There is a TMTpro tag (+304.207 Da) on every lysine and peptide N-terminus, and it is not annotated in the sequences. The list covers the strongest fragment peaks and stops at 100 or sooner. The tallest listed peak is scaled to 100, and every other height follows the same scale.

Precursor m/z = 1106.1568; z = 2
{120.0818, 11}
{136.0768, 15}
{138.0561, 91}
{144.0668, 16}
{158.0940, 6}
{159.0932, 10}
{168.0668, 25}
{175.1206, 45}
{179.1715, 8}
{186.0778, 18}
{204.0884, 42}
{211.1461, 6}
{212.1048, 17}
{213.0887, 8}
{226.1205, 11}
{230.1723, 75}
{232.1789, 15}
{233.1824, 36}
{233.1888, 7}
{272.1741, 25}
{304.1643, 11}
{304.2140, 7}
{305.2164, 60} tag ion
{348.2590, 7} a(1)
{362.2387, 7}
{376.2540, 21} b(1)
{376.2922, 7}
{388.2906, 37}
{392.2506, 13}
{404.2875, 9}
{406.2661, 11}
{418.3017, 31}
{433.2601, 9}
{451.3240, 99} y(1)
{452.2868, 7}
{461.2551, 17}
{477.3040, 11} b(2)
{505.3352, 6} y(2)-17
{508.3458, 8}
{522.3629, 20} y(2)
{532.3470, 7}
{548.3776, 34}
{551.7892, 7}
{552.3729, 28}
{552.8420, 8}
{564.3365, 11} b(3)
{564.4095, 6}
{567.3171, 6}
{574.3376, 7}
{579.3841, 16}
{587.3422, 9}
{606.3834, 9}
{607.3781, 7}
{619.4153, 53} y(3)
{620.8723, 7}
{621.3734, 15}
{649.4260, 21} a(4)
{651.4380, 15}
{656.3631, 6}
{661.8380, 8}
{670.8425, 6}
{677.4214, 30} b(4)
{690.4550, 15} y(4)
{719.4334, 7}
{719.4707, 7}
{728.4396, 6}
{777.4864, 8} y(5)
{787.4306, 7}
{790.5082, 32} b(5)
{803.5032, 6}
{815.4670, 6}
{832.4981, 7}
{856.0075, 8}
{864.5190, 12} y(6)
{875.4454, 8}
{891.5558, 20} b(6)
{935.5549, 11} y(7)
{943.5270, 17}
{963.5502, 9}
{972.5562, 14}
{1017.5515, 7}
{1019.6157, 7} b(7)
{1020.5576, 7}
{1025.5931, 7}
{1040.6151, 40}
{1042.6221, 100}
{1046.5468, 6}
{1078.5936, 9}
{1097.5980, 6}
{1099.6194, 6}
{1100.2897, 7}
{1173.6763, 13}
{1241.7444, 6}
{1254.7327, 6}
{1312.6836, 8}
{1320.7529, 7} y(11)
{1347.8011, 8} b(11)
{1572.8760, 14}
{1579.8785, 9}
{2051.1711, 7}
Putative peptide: ATSLLTQSGLASSAPAK, confident, 99%
Chemical formula: C84[13C]14H169N21[15N]4O31
Calculated mass: 2210.2767 Da
Precursor mass error: +10.1 ppm
Share of listed intensity explained: 27%
Bond coverage: 14 of 16
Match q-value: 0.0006
Organism: Mus musculus
Measured neutral mass: 2210.299 Da

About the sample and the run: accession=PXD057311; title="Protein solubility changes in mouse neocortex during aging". Sample organism: Mus musculus. Recorded for this sample: run type: fraction series; material: neocortex; fraction: basic pH fraction 20. Digestion was done with trypsin. Peptides were fragmented with HCD and the spectra were recorded on Orbitrap Exploris 480.